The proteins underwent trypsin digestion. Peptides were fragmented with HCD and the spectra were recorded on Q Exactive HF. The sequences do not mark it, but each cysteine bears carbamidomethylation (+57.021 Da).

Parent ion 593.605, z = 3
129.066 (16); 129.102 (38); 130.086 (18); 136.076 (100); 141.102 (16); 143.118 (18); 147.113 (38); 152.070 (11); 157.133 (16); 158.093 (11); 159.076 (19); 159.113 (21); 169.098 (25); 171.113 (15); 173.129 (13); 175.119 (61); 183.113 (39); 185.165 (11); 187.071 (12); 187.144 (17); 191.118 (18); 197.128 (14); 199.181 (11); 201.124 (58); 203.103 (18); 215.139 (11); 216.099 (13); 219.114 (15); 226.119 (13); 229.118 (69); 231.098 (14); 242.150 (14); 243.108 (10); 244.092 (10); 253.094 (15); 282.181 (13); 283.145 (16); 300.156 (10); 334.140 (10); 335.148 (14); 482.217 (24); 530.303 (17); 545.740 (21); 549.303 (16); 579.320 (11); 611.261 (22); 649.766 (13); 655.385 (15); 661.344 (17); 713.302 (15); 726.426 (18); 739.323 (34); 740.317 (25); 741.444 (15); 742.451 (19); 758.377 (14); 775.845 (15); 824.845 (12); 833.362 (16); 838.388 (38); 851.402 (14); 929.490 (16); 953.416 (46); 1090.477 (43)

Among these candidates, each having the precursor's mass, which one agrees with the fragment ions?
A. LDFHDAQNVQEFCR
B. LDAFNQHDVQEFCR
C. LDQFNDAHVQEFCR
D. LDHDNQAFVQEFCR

Pick B, LDAFNQHDVQEFCR. b and y ions that find a matching peak: 9 for A, 13 for B, 9 for C and 9 for D.

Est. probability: 0.99
Fragment ions:
229.118,b2+
175.119,y1+
201.124,a2+
953.416,y7+
1090.477,y8+
838.388,y6+
739.323,y5+
482.217,y3+
611.261,y4+
545.740,y8++
833.362,y13++
775.845,y12++
335.148,y2+
824.845,y13-NH3++
158.093,y1-NH3+
300.156,b3+
334.140,internal-DAF